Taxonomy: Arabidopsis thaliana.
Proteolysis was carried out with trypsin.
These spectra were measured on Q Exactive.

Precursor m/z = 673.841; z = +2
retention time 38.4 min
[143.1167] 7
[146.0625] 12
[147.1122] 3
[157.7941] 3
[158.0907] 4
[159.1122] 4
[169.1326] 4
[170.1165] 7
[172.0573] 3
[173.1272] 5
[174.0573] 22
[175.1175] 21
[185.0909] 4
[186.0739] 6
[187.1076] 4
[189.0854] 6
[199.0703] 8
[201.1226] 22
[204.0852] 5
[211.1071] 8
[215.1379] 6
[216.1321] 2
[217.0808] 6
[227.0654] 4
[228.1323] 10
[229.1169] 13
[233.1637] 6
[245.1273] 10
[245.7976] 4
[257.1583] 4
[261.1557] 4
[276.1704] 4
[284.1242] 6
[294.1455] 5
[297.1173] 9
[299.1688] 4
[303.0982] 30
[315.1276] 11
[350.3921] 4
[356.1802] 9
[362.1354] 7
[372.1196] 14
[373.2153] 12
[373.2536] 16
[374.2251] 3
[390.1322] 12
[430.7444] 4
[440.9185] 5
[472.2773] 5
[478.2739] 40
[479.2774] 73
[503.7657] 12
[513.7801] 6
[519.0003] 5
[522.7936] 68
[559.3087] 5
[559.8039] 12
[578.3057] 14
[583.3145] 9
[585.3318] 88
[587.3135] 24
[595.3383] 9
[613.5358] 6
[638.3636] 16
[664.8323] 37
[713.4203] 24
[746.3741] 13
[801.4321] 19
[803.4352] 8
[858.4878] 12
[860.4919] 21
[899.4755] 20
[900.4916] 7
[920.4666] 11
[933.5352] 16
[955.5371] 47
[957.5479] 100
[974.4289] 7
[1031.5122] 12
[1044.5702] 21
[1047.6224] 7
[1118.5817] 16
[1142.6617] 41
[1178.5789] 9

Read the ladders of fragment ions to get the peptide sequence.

The precursor sits at m/z 673.841 with charge 2+, so the neutral mass is 1345.667 Da.

Reading the y ions from the C-terminus, with water plus a proton (19.018) as the start:
y1 175.1175: +156.0997 = R
y3 373.2536: +198.1361 = perhaps V + V
y5 585.3318: +212.0782 = possibly D + P
y6 713.4203: +128.0885 = K
y7 860.4919: +147.0716 = F
y8 957.5479: +97.0560 = P
y9 1044.5702: +87.0223 = S
Step from the final y ion to the whole peptide (MH+): 302.10 = a stretch of undetermined residues

Here is the b series, read from the N-terminus and starting from a proton (1.007):
b1 174.0573: +173.0500 = M with the terminal +42.01
b2 303.0982: +129.0409 = E
b3 390.1322: +87.0340 = S
b(n) 974.4289: +584.2967 = a stretch of undetermined residues
Gap from the last b ion to MH+ - H2O: 354.24 = a stretch of undetermined residues

From these steps alone: [Acetyl]-MESPFK{212.0782}{198.1361}R.

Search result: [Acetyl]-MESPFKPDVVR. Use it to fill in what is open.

212.0782: PD, 212.080 by calculation
198.1361: VV, 198.137 by calculation
Peptide mass: 1345.670 Da (calculated).

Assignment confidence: very high
Annotation:
  175.1175 y1+
  373.2536 y3+
  585.3318 y5+
  713.4203 y6+
  860.4919 y7+
  430.7444 y7++
  957.5479 y8+
  479.2774 y8++
  1044.5702 y9+
  522.7936 y9++
  587.3135 y10++
  174.0573 b1+
  303.0982 b2+
  390.1322 b3+
  974.4289 b8+
  158.0907 y1-NH3+
  257.1583 y2-NH3+
  513.7801 y9-H2O++
  578.3057 y10-H2O++
  372.1196 b3-H2O+
  146.0625 a1+
  362.1354 a3+
  664.8323 precursor-H2O++
  185.0909 int SP
  189.0854 int ES-CO
  199.0703 int ES-H2O
  217.0808 int ES
  245.1273 int PF
  276.1704 int FK